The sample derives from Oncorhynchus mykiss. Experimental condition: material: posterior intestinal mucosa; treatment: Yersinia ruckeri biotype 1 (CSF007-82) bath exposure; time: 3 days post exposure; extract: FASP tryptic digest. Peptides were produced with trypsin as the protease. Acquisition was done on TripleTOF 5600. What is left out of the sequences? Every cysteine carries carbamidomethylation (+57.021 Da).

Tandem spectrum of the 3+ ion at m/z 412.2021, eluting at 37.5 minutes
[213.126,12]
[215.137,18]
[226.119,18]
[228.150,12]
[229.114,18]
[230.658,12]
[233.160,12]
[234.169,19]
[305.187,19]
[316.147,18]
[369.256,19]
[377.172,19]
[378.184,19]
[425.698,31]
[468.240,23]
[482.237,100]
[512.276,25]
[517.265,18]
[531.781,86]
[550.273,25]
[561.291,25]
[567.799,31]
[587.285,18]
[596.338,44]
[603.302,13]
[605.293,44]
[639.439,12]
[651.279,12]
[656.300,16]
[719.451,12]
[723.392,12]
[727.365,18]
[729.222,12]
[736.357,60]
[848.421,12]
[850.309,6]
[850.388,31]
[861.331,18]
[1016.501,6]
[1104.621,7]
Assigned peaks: y3 = 305.187 | y4 = 468.240 | y5 = 605.293 | y6 = 736.357 | y7 = 850.388 | y7^2+ = 425.698 | y8^2+ = 482.237 | y9^2+ = 531.781 | y5-H2O = 587.285
Call: GDVLNMHYTGK
ID confidence: 99%
Close rivals: none close
Modified residues: none | Molecular formula: C53H83N15O17S | Calculated mass: 1233.5812 Da | Matched intensity: 44% | Observed mass: 1233.584 Da | Residues the ladder does not order: G1-D2, T9-K11